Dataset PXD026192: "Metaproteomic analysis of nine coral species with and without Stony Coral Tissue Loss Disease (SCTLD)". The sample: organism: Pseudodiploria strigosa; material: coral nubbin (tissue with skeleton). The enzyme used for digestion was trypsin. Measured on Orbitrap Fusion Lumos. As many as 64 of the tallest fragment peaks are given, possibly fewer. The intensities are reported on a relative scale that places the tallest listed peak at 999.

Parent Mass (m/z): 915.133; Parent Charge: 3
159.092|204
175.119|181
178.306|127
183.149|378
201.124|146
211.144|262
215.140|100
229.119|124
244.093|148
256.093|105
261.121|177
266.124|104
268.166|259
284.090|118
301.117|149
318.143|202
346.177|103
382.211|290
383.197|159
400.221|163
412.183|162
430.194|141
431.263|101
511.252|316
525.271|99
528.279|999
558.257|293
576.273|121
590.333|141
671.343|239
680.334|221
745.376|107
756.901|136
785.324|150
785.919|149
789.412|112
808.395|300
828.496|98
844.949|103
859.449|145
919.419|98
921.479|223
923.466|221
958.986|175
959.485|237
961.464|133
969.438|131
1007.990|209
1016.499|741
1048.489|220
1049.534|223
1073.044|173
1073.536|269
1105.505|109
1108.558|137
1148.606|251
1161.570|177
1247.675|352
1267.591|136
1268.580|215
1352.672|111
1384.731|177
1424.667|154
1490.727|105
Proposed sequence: DLNSLHQLQVVHQGFEADLAPLGNQ, 99%
Elemental formula: C120H187N35O39 | Theoretical neutral mass: 2742.3725 Da | Bond coverage: 17 of 24 | Precursor neutral mass: 2742.377 Da | Order taken from the database: D1-L2, N3-S4, L5-H6, G14-E16, P21-L22, N24-Q25
Identified fragments: 183.15 internal PL-28 | 201.12 a2 | 211.14 internal PL | 229.12 b2 | 244.09 y2-17 | 261.12 y2 | 266.12 internal HQ | 268.17 internal PLG | 301.12 y3-17 | 318.14 y3 | 382.21 internal PLGN | 412.18 b4-18 | 430.19 b4 | 511.25 y5-17 | 525.27 b9^2 | 528.28 y5 | 680.33 b6 | 756.90 b13^2 | 808.40 b7 | 921.48 b8 | 923.47 b16^2 | 958.99 b17^2 | 959.49 b17^2 iso1 | 1007.99 b18-17^2 | 1016.50 b18^2 | 1049.53 b9 | 1073.04 b19^2 | 1108.56 b20^2 | 1148.61 b10 | 1247.68 b11 | 1384.73 b12